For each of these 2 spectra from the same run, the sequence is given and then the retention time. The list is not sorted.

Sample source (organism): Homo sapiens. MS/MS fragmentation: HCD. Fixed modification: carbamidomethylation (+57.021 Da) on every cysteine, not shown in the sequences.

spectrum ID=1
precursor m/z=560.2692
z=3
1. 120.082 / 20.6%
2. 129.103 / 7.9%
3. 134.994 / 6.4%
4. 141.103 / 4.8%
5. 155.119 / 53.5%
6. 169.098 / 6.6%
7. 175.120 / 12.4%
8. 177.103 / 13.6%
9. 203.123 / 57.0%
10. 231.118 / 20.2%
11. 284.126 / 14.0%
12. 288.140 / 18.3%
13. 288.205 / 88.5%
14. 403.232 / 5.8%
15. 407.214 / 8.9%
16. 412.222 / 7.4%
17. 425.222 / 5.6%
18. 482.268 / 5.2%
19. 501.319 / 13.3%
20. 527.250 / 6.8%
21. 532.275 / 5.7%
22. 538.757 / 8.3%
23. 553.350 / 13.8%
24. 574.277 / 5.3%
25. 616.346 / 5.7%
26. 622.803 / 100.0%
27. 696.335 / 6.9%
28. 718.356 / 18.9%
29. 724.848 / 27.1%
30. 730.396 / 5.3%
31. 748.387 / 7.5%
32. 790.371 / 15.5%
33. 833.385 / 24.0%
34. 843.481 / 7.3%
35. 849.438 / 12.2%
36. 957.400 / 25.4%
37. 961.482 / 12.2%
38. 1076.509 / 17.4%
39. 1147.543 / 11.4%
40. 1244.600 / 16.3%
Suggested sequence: VMGFPADKDWEDIR - 0.99
Peak annotations: 175.120 y1; 288.205 y2; 403.232 y3; 532.275 y4; 718.356 y5; 833.385 y6; 961.482 y7; 1076.509 y8; 538.757 y8++; 1244.600 y10; 622.803 y10++; 696.335 y11++; 724.848 y12++; 790.371 y13++; 527.250 y13+++; 231.118 b2; 288.140 b3; 203.123 a2; 141.103 internal PA-CO; 169.098 internal PA; 284.126 internal PAD; 412.222 internal PADK; 120.082 F immonium
RT (min): 49.2

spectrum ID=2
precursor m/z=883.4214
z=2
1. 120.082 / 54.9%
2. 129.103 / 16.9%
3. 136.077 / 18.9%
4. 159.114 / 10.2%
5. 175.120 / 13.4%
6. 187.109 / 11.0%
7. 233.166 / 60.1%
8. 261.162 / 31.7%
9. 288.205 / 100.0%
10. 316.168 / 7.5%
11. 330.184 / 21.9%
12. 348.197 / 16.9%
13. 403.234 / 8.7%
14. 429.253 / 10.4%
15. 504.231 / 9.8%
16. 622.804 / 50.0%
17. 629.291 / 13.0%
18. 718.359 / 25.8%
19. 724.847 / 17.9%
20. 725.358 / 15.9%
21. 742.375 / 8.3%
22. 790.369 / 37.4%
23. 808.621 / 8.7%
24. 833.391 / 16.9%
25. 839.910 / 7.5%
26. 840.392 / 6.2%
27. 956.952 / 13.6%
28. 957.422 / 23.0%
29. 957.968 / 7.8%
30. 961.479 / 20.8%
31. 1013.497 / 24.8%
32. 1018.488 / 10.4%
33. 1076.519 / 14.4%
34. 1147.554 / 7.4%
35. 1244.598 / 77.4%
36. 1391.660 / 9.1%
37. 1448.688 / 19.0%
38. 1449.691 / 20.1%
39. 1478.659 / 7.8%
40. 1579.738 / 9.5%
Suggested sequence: SVMGFPADKDWEDIR - 0.99
Peak annotations: 175.120 y1; 288.205 y2; 403.234 y3; 718.359 y5; 833.391 y6; 961.479 y7; 1076.519 y8; 1147.554 y9; 1244.598 y10; 622.804 y10++; 1391.660 y11; 1448.688 y12; 724.847 y12++; 1579.738 y13; 790.369 y13++; 839.910 y14++; 187.109 b2; 504.231 b5-H2O; 159.114 a2; 316.168 internal FPA; 120.082 F immonium; 1449.691 y12 M+1
RT (min): 57.8